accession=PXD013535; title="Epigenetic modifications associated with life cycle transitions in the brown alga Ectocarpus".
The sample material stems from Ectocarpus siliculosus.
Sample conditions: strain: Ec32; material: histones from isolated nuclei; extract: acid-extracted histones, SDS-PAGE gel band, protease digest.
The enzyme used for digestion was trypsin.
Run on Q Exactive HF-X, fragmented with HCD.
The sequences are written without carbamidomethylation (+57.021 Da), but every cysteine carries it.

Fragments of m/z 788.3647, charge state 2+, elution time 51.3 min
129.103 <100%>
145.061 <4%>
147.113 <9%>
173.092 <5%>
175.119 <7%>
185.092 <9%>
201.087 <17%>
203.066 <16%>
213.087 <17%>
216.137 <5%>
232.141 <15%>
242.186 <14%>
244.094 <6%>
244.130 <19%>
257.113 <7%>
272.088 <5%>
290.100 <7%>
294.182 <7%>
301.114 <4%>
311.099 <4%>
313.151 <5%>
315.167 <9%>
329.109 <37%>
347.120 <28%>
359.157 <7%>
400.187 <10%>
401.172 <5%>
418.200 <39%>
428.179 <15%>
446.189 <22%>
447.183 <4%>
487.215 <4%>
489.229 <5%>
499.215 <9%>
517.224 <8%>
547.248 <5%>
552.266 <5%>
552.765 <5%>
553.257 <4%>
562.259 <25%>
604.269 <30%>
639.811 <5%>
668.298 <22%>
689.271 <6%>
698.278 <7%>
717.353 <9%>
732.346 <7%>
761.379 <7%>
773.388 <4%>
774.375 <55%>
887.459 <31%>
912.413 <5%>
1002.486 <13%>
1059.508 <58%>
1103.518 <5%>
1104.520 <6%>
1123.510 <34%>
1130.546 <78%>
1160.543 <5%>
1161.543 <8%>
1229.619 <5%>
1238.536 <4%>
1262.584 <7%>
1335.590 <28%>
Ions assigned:
145.061 → SG internal
175.119 → y1+
203.066 → b2+
232.141 → y2+
244.094 → AGD internal
244.130 → SGV internal
272.088 → b3-H2O+
290.100 → b3+
315.167 → SGVA internal
329.109 → b4-H2O+
347.120 → b4+
359.157 → DSGV internal
428.179 → b5-H2O+
446.189 → b5+
489.229 → a6+
499.215 → b6-H2O+
517.224 → b6+
547.248 → y5+
604.269 → y6+
689.271 → b8+
717.353 → y7+
774.375 → y8+
887.459 → y9+
1002.486 → y10+
1059.508 → y11+
1130.546 → y12+
1229.619 → y13+
Best match: SDSGVAGDIGLGQ[+0.9840]GEGR
Confidence: confident, 99%
Modifications: deamidation on Q13 | Elemental formula: C62H102N20O28 | Mass error: -1.5 ppm | Matched intensity: 52% | Bond coverage: 13 of 16 | From protein: Light harvesting complex protein (LHCP31, D7FUR2) | Residues: 171-187 | Species: Ectocarpus siliculosus | Observed mass: 1574.715 Da